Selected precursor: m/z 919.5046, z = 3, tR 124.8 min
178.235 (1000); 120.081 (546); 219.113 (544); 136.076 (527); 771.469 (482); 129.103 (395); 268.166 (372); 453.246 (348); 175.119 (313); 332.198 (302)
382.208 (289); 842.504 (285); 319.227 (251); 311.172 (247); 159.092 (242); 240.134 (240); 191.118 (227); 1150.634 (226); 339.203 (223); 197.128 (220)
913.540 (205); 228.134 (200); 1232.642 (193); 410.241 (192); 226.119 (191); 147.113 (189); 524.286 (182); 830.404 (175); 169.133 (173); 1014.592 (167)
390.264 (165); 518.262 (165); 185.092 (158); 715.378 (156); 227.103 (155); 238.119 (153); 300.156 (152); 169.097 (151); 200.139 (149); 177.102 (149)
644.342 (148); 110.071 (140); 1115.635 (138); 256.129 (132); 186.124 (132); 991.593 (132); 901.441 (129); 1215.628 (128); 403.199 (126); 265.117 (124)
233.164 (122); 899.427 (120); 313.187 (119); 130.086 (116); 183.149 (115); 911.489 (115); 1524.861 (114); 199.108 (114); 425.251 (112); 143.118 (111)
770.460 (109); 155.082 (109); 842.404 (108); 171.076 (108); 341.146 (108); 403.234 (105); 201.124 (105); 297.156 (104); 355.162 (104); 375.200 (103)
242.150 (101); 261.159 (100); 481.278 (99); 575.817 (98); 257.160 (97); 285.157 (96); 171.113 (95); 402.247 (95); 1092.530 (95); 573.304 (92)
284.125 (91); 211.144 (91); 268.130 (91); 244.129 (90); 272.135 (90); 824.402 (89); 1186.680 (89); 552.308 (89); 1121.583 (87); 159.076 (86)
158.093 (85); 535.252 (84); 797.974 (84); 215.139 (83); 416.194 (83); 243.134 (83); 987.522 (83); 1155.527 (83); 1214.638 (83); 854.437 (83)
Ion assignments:
319.227,y3
390.264,y4
771.469,y9
842.504,y10
913.540,y11
1014.592,y12
1115.635,y13
1186.680,y14
1524.861,y18
219.113,b2
332.198,b3
403.234,b4
518.262,b5
1232.642,b13
191.118,a2
226.119,internal AAT-H2O
238.119,internal PSA-H2O
240.134,internal AAP
242.150,internal VAA
244.129,internal AAT
256.129,internal PSA
268.166,internal APV
284.125,internal ADP
285.157,internal AAAA
300.156,internal LAD
311.172,internal AAAP
313.187,internal VAAA
339.203,internal AAPV
382.208,internal PAAAA
403.199,internal PSAF
410.241,internal PVAAA
453.246,internal PAAAAA
573.304,internal PSAFVA
120.081,imm F
Best candidate: AFLADPSAFVAAAPVAAATTAAPAAAAAPAK(+4), 90%
Monoisotopic mass: 2755.4847 Da
Intensity explained: 43%
Neutral mass: 2755.492 Da

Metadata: The origin of the sample is Homo sapiens. Protease used: trypsin. Fragment spectra were generated by HCD and measured on Orbitrap Fusion Lumos.